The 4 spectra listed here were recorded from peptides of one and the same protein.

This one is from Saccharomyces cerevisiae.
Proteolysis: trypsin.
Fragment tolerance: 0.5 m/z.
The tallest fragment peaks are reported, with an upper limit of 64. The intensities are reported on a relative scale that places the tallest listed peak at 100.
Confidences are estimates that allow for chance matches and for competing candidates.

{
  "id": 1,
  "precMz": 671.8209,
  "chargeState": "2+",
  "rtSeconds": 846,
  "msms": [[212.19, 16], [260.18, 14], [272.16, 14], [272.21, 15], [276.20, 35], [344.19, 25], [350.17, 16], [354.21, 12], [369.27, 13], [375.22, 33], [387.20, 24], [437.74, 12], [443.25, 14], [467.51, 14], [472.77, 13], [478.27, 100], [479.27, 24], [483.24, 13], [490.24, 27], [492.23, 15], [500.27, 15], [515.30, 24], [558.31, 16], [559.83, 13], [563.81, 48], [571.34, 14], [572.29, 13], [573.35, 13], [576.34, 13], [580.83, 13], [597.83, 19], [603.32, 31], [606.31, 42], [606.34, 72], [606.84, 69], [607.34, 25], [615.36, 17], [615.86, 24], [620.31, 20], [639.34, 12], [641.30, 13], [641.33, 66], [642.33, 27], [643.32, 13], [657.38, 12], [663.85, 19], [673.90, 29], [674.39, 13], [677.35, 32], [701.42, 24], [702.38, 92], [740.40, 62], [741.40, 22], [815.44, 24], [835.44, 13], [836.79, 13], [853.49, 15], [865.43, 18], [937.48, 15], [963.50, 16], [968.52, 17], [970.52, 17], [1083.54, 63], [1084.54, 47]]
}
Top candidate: MKDDLVYAMEK 0.99
Fragment matches: {"y2": 276.20, "y4": 478.27, "y5": 641.33, "y6": 740.40, "y7": 853.49, "y8": 968.52, "y9": 1083.54, "y10++": 606.34, "b2": 260.18, "b3": 375.22, "b4": 490.24, "b5": 603.32, "b6": 702.38, "b7": 865.43, "y7-H2O": 835.44, "a6": 674.39, "y4 M+1": 479.27, "y5 M+1": 642.33, "y6 M+1": 741.40, "y9 M+1": 1084.54}

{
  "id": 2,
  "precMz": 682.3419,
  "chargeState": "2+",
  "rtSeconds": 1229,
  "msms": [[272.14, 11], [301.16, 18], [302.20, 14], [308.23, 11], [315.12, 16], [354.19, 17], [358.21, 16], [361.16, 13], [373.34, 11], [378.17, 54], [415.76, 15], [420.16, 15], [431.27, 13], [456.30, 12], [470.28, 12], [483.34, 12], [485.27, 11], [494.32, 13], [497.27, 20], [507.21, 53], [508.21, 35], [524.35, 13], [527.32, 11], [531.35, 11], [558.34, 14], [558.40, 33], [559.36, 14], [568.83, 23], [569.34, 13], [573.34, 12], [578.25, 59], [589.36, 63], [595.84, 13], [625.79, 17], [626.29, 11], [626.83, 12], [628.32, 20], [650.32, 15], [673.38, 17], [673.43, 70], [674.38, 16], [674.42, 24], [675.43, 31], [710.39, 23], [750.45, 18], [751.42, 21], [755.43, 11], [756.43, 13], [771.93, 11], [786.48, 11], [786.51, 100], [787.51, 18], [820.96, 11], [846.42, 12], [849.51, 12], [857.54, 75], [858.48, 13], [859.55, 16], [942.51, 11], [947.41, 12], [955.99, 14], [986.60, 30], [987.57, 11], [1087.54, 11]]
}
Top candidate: DDFEAIDNAILK 0.99
Fragment matches: {"y3": 373.34, "y5": 558.40, "y7": 786.51, "y8": 857.54, "y9": 986.60, "b3": 378.17, "b4": 507.21, "b5": 578.25, "b10-NH3": 1087.54, "y5 M+1": 559.36, "y7 M+1": 787.51, "y8 M+1": 858.48, "y9 M+1": 987.57}

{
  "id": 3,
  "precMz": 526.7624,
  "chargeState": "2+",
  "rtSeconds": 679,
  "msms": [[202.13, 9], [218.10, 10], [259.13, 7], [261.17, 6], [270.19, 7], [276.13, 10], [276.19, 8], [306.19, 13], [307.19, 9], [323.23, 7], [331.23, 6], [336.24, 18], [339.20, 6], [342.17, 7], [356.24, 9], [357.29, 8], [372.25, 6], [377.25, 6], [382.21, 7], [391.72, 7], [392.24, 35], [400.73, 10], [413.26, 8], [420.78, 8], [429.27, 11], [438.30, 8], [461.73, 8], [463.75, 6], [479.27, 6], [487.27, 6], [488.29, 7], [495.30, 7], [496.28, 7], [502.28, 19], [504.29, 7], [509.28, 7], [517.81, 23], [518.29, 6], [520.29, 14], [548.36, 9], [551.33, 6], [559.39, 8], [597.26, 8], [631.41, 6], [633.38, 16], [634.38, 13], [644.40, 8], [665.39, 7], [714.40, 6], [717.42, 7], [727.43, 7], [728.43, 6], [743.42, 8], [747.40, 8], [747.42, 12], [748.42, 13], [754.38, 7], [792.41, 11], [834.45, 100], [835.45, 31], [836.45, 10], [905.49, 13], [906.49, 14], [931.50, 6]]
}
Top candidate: FASNLQNMK 0.99
Fragment matches: {"y3": 392.24, "y4": 520.29, "y5": 633.38, "y6": 747.42, "y7": 834.45, "y8": 905.49, "b3": 306.19, "b8": 906.49, "y4-H2O": 502.28, "b6-NH3": 644.40, "prec-H2O++": 517.81, "y7 M+1": 835.45}

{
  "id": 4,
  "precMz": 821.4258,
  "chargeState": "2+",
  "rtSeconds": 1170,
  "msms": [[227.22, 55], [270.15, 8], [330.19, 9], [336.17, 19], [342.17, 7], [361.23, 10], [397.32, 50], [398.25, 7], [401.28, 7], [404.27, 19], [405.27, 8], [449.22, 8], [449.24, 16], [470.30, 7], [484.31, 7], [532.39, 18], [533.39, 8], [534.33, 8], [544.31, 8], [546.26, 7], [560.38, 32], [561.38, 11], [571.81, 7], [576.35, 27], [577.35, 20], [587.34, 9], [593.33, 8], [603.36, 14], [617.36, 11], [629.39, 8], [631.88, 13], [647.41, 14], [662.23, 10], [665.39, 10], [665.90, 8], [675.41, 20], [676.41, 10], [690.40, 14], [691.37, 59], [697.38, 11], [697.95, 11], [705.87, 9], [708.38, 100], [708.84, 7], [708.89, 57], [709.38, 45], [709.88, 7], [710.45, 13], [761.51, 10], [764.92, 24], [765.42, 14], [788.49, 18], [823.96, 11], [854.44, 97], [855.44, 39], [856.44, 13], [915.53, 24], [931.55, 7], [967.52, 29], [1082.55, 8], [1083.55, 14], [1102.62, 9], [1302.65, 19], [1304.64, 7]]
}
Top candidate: LIIGYDIYDTAQTR 0.99
Fragment matches: {"y3": 404.27, "y5": 576.35, "y6": 691.37, "y7": 854.44, "y8": 967.52, "y8++": 484.31, "y9": 1082.55, "y11": 1302.65, "y12++": 708.38, "y13++": 764.92, "b2": 227.22, "b4": 397.32, "b5": 560.38, "b6": 675.41, "b7": 788.49, "a5": 532.39, "a6": 647.41, "b4 M+1": 398.25, "b5 M+1": 561.38, "b6 M+1": 676.41, "y7 M+1": 855.44}

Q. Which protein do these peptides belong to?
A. Protein FMP27, mitochondrial (FMP27, Q06179).